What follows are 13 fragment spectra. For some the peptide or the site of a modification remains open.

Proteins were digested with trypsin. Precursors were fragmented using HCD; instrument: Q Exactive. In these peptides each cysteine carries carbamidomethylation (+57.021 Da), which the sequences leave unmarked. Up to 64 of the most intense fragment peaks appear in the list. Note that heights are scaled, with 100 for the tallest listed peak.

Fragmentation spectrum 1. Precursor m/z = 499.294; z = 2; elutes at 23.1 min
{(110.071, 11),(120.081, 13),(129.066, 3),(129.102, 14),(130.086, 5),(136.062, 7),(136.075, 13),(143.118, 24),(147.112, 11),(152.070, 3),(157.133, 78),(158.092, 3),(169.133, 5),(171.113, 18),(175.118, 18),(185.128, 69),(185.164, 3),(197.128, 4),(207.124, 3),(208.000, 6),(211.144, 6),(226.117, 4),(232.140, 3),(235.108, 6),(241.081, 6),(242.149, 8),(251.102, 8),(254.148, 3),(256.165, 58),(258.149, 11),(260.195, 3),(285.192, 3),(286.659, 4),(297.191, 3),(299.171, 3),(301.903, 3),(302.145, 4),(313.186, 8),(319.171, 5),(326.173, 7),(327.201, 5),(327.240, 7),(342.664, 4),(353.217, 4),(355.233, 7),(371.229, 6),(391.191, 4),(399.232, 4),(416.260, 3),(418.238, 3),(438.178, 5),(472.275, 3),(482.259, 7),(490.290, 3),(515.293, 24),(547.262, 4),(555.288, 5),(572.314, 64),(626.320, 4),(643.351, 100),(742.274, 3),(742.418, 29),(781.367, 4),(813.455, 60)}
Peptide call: AIAVAGPVSGR
Estimated confidence: 0.99
Calculated mass: 996.5716 Da
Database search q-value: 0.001
Marked peaks: y1 = 175.118 | y2 = 232.140 | y3 = 319.171 | y4 = 418.238 | y5 = 515.293 | y5(2+) = 258.149 | y6 = 572.314 | y6(2+) = 286.659 | y7 = 643.351 | y8 = 742.418 | y9 = 813.455 | b2 = 185.128 | b3 = 256.165 | b4 = 355.233 | y1-NH3 = 158.092 | y3-NH3 = 302.145 | y6-NH3 = 555.288 | y7-NH3 = 626.320 | a2 = 157.133 | a4 = 327.240 | p-H2O(2+) = 490.290 | internal-AG = 129.066 | internal-AV-CO = 143.118 | internal-PV-CO = 169.133 | internal-AV = 171.113 | internal-PV = 197.128 | internal-AGP = 226.117 | internal-AVA = 242.149 | internal-GPV = 254.148 | internal-AVAG = 299.171

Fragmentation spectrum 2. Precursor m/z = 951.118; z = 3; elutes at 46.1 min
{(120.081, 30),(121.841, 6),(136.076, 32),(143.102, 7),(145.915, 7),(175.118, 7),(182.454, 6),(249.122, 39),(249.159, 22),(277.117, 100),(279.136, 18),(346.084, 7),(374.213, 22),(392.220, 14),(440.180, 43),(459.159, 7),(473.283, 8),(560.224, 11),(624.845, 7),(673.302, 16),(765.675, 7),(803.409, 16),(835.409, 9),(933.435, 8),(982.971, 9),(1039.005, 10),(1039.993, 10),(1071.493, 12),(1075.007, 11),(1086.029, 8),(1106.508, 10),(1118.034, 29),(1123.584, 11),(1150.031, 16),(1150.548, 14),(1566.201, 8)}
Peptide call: FEYISALNDEPAHIDM[Dioxidation]MQQLVAQR
Estimated confidence: 0.20
Close rivals: FEYISALNDEPAHIDMM[Dioxidation]QQLVAQR, probability 0.15; something else, probability 0.65
Marked peaks under the best match: y1 = 175.118 | y3 = 374.213 | y4 = 473.283 | y14(2+) = 835.409 | y20(2+) = 1150.031 | b2 = 277.117 | b3 = 440.180 | a2 = 249.122 | immonium F = 120.081 | immonium Y = 136.076

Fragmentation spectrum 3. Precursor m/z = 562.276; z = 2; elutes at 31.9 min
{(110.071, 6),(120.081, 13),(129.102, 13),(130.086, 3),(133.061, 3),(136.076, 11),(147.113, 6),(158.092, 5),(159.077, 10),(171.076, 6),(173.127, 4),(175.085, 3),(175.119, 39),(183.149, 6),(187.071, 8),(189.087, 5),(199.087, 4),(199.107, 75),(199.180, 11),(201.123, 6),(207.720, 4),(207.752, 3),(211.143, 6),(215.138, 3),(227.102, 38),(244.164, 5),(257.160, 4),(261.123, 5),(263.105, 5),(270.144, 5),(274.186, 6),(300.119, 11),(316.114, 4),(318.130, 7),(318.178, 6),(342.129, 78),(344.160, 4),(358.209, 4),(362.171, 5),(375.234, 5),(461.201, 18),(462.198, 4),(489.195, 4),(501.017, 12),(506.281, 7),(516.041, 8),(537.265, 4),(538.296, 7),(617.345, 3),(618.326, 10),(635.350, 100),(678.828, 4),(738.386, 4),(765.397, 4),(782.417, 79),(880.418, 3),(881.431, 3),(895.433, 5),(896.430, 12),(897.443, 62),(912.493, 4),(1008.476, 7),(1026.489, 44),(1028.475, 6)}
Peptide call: PEDFPYTVR
Estimated confidence: 0.99
Calculated mass: 1122.5346 Da
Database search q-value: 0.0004
Marked peaks: y1 = 175.119 | y2 = 274.186 | y3 = 375.234 | y4 = 538.296 | y5 = 635.350 | y5(2+) = 318.178 | y6 = 782.417 | y7 = 897.443 | y8 = 1026.489 | b2 = 227.102 | b3 = 342.129 | b4 = 489.195 | y1-NH3 = 158.092 | y2-NH3 = 257.160 | y3-NH3 = 358.209 | y5-NH3 = 618.326 | y6-NH3 = 765.397 | y7-NH3 = 880.418 | y8-H2O = 1008.476 | a2 = 199.107 | a4 = 461.201 | internal-TV-CO = 173.127 | internal-TV = 201.123 | internal-PY = 261.123 | internal-PYT-H2O = 344.160 | internal-PYT = 362.171 | immonium F = 120.081 | immonium Y = 136.076

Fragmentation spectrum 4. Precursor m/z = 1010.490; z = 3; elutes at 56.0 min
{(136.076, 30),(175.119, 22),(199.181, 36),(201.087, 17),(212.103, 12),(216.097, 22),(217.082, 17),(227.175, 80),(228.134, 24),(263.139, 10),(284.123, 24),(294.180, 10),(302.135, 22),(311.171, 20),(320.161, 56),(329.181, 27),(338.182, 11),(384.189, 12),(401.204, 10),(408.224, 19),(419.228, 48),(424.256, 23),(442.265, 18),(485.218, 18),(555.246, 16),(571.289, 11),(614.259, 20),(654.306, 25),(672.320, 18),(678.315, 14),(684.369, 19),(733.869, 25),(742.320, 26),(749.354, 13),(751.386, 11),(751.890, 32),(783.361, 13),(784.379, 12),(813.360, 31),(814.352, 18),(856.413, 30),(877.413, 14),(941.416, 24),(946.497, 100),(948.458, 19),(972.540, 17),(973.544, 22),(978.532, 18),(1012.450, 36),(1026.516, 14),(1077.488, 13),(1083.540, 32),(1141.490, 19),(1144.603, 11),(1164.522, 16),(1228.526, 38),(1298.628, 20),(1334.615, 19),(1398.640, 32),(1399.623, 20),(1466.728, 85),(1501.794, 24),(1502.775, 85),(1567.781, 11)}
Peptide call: AETVDGVLDTSALEQVGLSEAQAQEM[Oxidation]YR at M+3
Estimated confidence: 0.98
Calculated mass: 3025.4186 Da
Marked peaks: y1 = 175.119 | y2 = 338.182 | y3 = 485.218 | y4 = 614.259 | y5 = 742.320 | y6 = 813.360 | y7 = 941.416 | y8 = 1012.450 | y9 = 1141.490 | y10 = 1228.526 | y12 = 1398.640 | y13(2+) = 749.354 | b2 = 201.087 | b3 = 302.135 | b4 = 401.204 | b7 = 672.320 | y7-CH4SO = 877.413 | y8-CH4SO = 948.458 | y10-CH4SO = 1164.522 | b3-H2O = 284.123 | b6-H2O = 555.246 | b7-H2O = 654.306 | immonium Y = 136.076

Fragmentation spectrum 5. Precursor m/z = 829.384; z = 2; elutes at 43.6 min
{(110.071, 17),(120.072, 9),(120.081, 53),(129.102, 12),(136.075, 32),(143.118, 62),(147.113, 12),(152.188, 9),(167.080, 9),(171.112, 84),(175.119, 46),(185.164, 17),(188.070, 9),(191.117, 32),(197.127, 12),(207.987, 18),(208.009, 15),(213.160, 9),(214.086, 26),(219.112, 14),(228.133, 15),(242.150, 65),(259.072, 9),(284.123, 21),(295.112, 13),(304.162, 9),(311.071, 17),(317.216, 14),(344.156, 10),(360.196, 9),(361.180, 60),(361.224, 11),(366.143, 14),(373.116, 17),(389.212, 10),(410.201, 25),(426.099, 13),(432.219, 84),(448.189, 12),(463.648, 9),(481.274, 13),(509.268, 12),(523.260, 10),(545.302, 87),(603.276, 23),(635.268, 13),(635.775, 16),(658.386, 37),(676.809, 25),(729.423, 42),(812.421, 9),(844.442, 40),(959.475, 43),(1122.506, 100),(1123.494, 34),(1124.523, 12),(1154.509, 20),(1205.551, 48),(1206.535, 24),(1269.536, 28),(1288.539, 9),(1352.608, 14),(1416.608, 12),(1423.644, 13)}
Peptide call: AVAFM[Oxidation]M[Dioxidation]DDALLAGER
Estimated confidence: 0.90
Calculated mass: 1656.7487 Da
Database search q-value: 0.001
Marked peaks: y1 = 175.119 | y2 = 304.162 | y3 = 361.180 | y4 = 432.219 | y5 = 545.302 | y6 = 658.386 | y7 = 729.423 | y8 = 844.442 | y9 = 959.475 | y10 = 1122.506 | y11 = 1269.536 | y11(2+) = 635.268 | y12 = 1416.608 | b2 = 171.112 | b3 = 242.150 | y3-NH3 = 344.156 | y11-CH4SO(2+) = 603.276 | y12-CH4SO = 1352.608 | y13-CH4SO = 1423.644 | a2 = 143.118 | internal-AF-CO = 191.117 | internal-AF = 219.112 | internal-FM[Oxidation] = 295.112 | internal-M[Oxidation]M[Dioxidation] = 311.071 | internal-M[Oxidation]M[Dioxidation]D = 426.099 | immonium F = 120.081 | y11(2+) 13C = 635.775

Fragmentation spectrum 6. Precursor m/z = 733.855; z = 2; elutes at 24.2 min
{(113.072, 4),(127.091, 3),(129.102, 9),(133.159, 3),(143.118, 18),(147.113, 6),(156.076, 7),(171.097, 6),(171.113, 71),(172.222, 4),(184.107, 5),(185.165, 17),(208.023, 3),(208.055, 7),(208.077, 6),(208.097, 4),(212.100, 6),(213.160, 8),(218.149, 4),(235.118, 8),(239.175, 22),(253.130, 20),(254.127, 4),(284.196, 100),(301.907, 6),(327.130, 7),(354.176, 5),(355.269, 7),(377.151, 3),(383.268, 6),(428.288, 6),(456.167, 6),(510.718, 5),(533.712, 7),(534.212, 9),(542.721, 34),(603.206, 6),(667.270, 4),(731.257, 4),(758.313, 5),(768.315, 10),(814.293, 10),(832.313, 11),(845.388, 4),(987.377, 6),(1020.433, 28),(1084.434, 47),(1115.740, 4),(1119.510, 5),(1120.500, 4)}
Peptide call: AVIVPNDEM[Oxidation]QTPH
Estimated confidence: 0.99
Calculated mass: 1465.6871 Da
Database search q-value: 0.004
Marked peaks: y1 = 156.076 | y2 = 253.130 | y3 = 354.176 | y6 = 758.313 | y8 = 987.377 | y9 = 1084.434 | y9(2+) = 542.721 | b2 = 171.113 | b3 = 284.196 | b4 = 383.268 | y2-H2O = 235.118 | y9-CH4SO = 1020.433 | y9-CH4SO(2+) = 510.718 | y9-H2O(2+) = 533.712 | y9-NH3(2+) = 534.212 | y10-CH4SO = 1119.510 | a2 = 143.118 | a4 = 355.269 | internal-VI-CO = 185.165 | internal-VI = 213.160 | internal-PND = 327.130 | internal-M[Oxidation]QT = 377.151 | internal-PNDEM[Oxidation] = 603.206

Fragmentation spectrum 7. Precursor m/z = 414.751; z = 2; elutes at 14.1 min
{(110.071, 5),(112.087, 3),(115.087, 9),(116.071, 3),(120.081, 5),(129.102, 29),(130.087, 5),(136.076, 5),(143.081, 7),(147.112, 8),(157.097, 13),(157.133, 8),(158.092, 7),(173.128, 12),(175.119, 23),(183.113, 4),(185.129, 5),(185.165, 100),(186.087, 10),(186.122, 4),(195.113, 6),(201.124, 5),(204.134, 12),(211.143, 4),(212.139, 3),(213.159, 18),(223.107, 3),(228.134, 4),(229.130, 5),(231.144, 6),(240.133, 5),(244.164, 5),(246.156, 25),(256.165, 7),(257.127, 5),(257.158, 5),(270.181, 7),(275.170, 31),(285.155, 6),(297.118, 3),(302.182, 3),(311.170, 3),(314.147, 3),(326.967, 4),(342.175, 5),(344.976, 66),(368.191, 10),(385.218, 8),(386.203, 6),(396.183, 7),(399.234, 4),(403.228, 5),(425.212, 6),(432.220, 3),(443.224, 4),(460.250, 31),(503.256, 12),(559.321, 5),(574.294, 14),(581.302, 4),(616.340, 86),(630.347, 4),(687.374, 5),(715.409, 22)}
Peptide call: IVGVGQAGK
Estimated confidence: 0.99
Calculated mass: 827.4865 Da
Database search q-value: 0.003
Marked peaks: y1 = 147.112 | y2 = 204.134 | y3 = 275.170 | y4 = 403.228 | y5 = 460.250 | y6 = 559.321 | y7 = 616.340 | y8 = 715.409 | b2 = 213.159 | b3 = 270.181 | y1-H2O = 129.102 | y1-NH3 = 130.087 | y2-H2O = 186.122 | y3-H2O = 257.158 | y4-H2O = 385.218 | y4-NH3 = 386.203 | y5-NH3 = 443.224 | a2 = 185.165 | internal-VG = 157.097 | internal-GQ-CO = 158.092 | internal-GQ = 186.087 | internal-VGV = 256.165 | internal-VGQ = 285.155 | internal-GQAG = 314.147 | internal-GVGQ = 342.175

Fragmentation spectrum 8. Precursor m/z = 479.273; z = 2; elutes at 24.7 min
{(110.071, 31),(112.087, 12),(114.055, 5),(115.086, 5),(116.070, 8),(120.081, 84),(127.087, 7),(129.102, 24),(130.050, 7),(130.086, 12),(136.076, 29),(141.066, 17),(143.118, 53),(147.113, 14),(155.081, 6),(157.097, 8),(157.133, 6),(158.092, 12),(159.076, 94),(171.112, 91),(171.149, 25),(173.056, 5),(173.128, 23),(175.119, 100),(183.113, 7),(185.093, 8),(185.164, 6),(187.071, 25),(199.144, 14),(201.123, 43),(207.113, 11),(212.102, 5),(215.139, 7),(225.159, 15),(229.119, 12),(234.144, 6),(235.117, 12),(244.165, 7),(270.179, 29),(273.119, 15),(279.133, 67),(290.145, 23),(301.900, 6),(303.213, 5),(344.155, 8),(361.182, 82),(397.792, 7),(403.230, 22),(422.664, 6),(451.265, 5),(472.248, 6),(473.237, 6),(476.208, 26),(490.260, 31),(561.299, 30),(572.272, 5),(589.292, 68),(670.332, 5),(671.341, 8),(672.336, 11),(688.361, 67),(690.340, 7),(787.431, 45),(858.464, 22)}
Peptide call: VAVVLDGER
Estimated confidence: 0.99
Calculated mass: 956.5291 Da
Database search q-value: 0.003
Marked peaks: y1 = 175.119 | y3 = 361.182 | y4 = 476.208 | y5 = 589.292 | y6 = 688.361 | y7 = 787.431 | y8 = 858.464 | b2 = 171.112 | b3 = 270.179 | y1-NH3 = 158.092 | y3-NH3 = 344.155 | y5-NH3 = 572.272 | y6-NH3 = 671.341 | a2 = 143.118 | internal-GE-CO = 159.076 | internal-VV-CO = 171.149 | internal-DG = 173.056 | internal-GE = 187.071 | internal-VV = 199.144 | internal-LD-CO = 201.123 | internal-LD = 229.119 | immonium R-NH3 = 112.087

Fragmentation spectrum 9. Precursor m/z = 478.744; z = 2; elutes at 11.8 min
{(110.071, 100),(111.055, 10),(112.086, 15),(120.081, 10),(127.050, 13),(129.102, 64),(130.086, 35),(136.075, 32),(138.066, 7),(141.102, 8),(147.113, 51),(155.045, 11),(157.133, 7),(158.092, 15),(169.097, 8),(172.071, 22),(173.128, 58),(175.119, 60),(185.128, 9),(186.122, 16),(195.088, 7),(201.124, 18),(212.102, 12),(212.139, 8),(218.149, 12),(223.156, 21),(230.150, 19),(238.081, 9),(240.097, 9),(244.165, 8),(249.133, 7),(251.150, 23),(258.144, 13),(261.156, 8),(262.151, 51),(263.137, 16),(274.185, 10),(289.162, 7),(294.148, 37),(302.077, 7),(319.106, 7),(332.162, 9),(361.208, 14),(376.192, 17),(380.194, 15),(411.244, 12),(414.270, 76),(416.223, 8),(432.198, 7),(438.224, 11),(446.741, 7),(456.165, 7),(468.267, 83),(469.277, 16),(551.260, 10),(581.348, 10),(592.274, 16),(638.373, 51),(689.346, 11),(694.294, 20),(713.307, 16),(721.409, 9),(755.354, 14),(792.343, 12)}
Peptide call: GNM[Oxidation]GIGHVR
Estimated confidence: 0.90
Calculated mass: 955.4658 Da
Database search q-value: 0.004
Marked peaks: y1 = 175.119 | y2 = 274.185 | y3 = 411.244 | y4 = 468.267 | y5 = 581.348 | y6 = 638.373 | b2 = 172.071 | b3 = 319.106 | y1-NH3 = 158.092 | y7-CH4SO = 721.409 | b2-NH3 = 155.045 | b3-NH3 = 302.077 | p-CH4SO(2+) = 446.741 | immonium H = 110.071 | immonium R-NH3 = 112.086

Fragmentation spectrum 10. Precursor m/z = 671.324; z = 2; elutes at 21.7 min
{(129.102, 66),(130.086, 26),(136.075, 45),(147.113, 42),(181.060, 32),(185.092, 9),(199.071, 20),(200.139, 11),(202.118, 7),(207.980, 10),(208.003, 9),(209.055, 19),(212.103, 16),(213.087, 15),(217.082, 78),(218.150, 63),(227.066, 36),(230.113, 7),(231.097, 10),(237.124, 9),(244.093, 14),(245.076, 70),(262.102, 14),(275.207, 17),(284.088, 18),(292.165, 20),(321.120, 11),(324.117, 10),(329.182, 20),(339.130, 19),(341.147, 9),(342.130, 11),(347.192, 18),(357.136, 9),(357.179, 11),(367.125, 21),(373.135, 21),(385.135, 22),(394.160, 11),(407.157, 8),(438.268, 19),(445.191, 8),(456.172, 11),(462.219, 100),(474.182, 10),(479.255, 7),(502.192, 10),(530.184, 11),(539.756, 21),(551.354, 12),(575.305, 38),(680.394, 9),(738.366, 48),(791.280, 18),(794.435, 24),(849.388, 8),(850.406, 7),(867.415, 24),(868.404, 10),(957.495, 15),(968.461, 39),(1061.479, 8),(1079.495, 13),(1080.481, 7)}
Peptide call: EN[Ammonia-loss]GTYNEIYKK
Estimated confidence: 0.75
Close rivals: something else, probability 0.25
Marked peaks: y1 = 147.113 | y2 = 275.207 | y3 = 438.268 | y4 = 551.354 | y5 = 680.394 | y6 = 794.435 | y7 = 957.495 | y7(2+) = 479.255 | b2 = 227.066 | b3 = 284.088 | b4 = 385.135 | b7 = 791.280 | y1-H2O = 129.102 | y1-NH3 = 130.086 | b2-H2O = 209.055 | b4-H2O = 367.125 | b5-H2O = 530.184 | a2 = 199.071 | internal-NEI = 357.179 | internal-YNE = 407.157 | immonium Y = 136.075

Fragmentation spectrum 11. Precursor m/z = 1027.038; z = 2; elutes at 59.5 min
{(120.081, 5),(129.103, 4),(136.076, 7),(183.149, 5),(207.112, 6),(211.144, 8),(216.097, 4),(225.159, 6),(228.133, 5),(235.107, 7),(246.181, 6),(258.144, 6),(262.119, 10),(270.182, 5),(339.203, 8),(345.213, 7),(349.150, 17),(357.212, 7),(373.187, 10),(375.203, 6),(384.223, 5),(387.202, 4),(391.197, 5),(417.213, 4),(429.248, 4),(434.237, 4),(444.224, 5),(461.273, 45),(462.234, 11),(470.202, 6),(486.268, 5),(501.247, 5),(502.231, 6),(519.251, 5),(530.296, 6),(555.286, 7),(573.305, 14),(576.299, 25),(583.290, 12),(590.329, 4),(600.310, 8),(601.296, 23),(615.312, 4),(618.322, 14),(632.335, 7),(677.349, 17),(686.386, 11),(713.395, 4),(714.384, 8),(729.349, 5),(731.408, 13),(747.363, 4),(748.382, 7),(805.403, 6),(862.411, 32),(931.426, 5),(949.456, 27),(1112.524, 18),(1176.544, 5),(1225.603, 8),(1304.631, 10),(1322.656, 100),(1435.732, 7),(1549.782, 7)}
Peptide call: VGISFNLPLYSGGATN[Deamidated]SQVK
Estimated confidence: 0.50
Close rivals: VGLSFNLPLYSGGATN[Deamidated]SQVK, probability 0.50
Marked peaks under the best match: y2 = 246.181 | y4 = 461.273 | y5 = 576.299 | y6 = 677.349 | y7 = 748.382 | y8 = 805.403 | y10 = 949.456 | y11 = 1112.524 | y12 = 1225.603 | y13 = 1322.656 | y14 = 1435.732 | y15 = 1549.782 | b3 = 270.182 | b4 = 357.212 | b6 = 618.322 | b7 = 731.408 | b4-H2O = 339.203 | b5-H2O = 486.268 | b6-H2O = 600.310 | b6-NH3 = 601.296 | b7-H2O = 713.395 | b7-NH3 = 714.384 | a2 = 129.103 | a6 = 590.329 | internal-LP-CO = 183.149 | internal-SF-CO = 207.112 | internal-LP = 211.144 | internal-SQ = 216.097 | internal-NL = 228.133 | internal-SF = 235.107 | internal-GIS = 258.144 | internal-FN = 262.119 | internal-SFN = 349.150 | internal-FNL = 375.203 | internal-ISFN = 462.234 | immonium F = 120.081 | immonium Y = 136.076

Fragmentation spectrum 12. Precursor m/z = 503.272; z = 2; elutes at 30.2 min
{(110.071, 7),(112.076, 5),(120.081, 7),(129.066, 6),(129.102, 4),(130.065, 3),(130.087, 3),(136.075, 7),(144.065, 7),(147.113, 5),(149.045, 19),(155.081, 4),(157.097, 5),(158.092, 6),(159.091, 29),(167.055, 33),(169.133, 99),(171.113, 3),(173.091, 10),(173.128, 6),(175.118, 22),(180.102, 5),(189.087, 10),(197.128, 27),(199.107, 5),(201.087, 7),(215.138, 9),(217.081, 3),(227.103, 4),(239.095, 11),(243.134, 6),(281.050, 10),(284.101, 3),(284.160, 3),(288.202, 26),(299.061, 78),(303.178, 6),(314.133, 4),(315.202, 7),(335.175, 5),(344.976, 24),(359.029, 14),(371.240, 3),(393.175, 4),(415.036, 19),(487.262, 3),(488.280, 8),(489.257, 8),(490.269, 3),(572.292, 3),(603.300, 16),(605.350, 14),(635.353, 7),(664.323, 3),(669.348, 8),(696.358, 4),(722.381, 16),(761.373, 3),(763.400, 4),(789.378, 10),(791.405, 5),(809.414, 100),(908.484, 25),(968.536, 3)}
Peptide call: PVSSFAELR
Estimated confidence: 0.99
Calculated mass: 1004.5291 Da
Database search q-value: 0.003
Marked peaks: y1 = 175.118 | y2 = 288.202 | y4 = 488.280 | y5 = 635.353 | y6 = 722.381 | y7 = 809.414 | y8 = 908.484 | b2 = 197.128 | b3 = 284.160 | y1-NH3 = 158.092 | y7-H2O = 791.405 | a2 = 169.133 | internal-AE-CO = 173.091 | internal-AE = 201.087 | internal-EL-CO = 215.138 | internal-EL = 243.134 | internal-SSFA = 393.175 | immonium F = 120.081

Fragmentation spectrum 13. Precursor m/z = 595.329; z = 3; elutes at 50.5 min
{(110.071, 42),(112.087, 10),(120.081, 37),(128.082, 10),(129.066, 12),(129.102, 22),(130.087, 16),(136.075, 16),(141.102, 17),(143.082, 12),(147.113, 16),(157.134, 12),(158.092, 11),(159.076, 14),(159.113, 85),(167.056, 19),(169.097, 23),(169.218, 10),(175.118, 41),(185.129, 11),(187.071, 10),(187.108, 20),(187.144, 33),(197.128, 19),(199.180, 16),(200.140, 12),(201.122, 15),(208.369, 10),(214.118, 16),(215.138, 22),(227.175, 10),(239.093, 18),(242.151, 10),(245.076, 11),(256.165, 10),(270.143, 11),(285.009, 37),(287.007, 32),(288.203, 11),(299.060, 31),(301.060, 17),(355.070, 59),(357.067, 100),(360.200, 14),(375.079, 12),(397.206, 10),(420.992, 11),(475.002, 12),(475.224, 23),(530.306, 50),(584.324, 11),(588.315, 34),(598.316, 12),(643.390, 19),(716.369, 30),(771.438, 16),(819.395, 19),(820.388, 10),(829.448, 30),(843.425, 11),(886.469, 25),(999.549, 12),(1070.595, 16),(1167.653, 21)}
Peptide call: SVGASLTPALDQINQIR at M+1
Estimated confidence: 0.99
Calculated mass: 1781.9636 Da
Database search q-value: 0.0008
Marked peaks: y1 = 175.118 | y2 = 288.203 | y4 = 530.306 | y5 = 643.390 | y6 = 771.438 | y7 = 886.469 | y8 = 999.549 | y9 = 1070.595 | y10 = 1167.653 | y10(2+) = 584.324 | b2 = 187.108 | y1-NH3 = 158.092 | b2-H2O = 169.097 | b7-H2O = 598.316 | a2 = 159.113 | internal-TPA = 270.143 | internal-PALD = 397.206 | immonium R-NH3 = 112.087